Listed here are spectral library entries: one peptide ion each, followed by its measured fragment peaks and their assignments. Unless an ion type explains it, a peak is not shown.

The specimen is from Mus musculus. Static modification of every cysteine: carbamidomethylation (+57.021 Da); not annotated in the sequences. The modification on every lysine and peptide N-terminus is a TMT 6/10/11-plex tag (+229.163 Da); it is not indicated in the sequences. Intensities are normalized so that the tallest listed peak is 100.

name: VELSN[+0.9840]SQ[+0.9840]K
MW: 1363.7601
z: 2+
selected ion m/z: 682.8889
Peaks
989.500	5 [b_7]
961.505	3 [a_7]
907.496	9 [y_6]
860.458	3 [b_6]
794.411	13 [y_5]
773.426	19 [b_5]
707.381	4 [y_4]
658.400	5 [b_4]
592.352	21 [y_3]
571.367	13 [b_3]
543.372	3 [a_3]
505.319	5 [y_2]
458.282	24 [b_2]
430.287	10 [a_2]
376.276	38 [y_1]
230.171	100 [cleaved tag]
$$$$
Match confidence: 85%
Competing matches: EVLSN[+0.9840]SQ[+0.9840]K, probability 15%

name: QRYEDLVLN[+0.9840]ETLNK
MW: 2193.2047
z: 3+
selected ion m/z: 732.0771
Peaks
1361.729	8 [b_9]
1273.765	2 [y_9]
1133.619	9 [b_7]
1116.593	3 [b_7-NH3]
1105.623	9 [a_7]
1061.607	6 [y_7]
1034.550	15 [b_6]
1017.523	9 [b_6-NH3]
948.524	11 [y_6]
921.466	34 [b_5]
904.439	21 [b_5-NH3]
833.496	10 [y_5]
815.485	4 [y_5-H2O]
806.438	3 [b_4]
789.417	3 [b_4-NH3]
787.410	3 [b_11-H2O 2+]
745.891	6 [b_10 2+]
704.453	11 [y_4]
681.369	30 [b_9 2+]
660.371	4 [b_3-NH3]
623.855	6 [b_8 2+]
603.405	18 [y_3]
567.313	18 [b_7 2+]
517.778	24 [b_6 2+]
497.305	4 [b_2-NH3]
490.320	37 [y_2]
473.293	5 [y_2-NH3]
472.310	3 [y_2-H2O]
461.236	100 [b_5 2+]
403.722	6 [b_4 2+]
376.277	78 [y_1]
358.229	3 [b_1]
346.126	3 [internal-N[+0.9840]ET]
328.115	3 [internal-N[+0.9840]ET-H2O]
257.669	5 [b_2 2+]
245.077	6 [internal-ED]
230.171	86 [cleaved tag]
229.119	5 [internal-DL]
217.083	2 [internal-ED-CO]
201.124	4 [internal-DL-CO]
136.076	11 [immonium Y]
$$$$
Match confidence: 99%